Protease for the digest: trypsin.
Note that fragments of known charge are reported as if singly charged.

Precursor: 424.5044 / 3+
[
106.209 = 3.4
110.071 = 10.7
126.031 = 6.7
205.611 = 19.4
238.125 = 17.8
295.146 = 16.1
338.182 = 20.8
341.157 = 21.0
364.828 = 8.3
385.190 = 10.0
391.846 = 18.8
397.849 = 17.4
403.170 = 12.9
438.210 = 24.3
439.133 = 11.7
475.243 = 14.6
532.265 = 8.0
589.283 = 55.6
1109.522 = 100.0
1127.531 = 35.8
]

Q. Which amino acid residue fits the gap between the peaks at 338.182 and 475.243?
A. The distance between the peaks is 137.061, which fits the residue mass of histidine (H), 137.059.

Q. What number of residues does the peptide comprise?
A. 10 amino acid residues.

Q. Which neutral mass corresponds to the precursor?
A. 1270.491 Da, obtained as 3 × (m/z − 1.00728).

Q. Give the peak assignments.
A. y2 +YR (338.182), y3 +H (475.243), y3 2+ (238.125), y4 +G (532.265), y5 +G (589.283), y5 2+ (295.146), b3 +DRS[Phospho] (439.133), b3-H3PO4 (341.157), b4-H3PO4 (438.210), precursor-H3PO4 3+ (391.846), precursor-CH4SO 3+ (403.170), imm. H (110.071)

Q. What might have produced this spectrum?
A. DRS[Phospho]PM[Oxidation]GGHYR
Confidence: 99%
Lower-ranked matches: none close

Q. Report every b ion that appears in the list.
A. b3.

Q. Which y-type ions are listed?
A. y2, y3, y4 and y5.